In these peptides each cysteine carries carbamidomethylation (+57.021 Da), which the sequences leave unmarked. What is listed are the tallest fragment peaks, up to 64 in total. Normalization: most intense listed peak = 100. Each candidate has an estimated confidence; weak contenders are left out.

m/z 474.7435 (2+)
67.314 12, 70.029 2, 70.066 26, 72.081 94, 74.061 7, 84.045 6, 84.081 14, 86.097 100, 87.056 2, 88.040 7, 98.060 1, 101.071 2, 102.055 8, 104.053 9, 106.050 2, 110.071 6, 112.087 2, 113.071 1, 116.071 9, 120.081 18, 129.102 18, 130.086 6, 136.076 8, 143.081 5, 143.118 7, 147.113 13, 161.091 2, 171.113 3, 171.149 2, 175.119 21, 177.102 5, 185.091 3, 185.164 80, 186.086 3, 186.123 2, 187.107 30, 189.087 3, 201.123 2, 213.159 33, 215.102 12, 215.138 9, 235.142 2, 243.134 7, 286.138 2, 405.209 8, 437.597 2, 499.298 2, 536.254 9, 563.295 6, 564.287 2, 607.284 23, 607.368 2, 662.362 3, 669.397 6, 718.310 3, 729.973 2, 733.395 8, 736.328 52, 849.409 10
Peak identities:
- 175.119: y1 +R
- 405.209: y3 +TE
- 536.254: y4 +M
- 607.284: y5 +A
- 736.328: y6 +E
- 849.409: y7 +L
- 213.159: b2 +VL
- 185.164: a2
- 215.138: int. LE-CO
- 243.134: int. LE
- 72.081: immonium V
- 74.061: immonium T
- 84.045: immonium E-H2O
- 86.097: immonium L/I
- 102.055: immonium E
- 104.053: immonium M
- 112.087: immonium R-NH3
Sequences that fit:
  VLEAMTER [confident]
Monoisotopic mass: 947.4746 Da | Mass error: -2.3 ppm | Cleavages seen: 6 of 7 | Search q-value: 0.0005 | Observed mass: 947.472 Da

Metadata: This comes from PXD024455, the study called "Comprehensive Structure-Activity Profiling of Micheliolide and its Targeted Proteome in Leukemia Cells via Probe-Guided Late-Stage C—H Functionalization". Sample source (organism): Homo sapiens. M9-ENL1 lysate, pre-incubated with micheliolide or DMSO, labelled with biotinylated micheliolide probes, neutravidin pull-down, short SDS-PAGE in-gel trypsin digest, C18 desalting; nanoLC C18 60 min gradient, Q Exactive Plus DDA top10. Enzyme used for proteolysis: trypsin. Setup: Q Exactive Plus, HCD.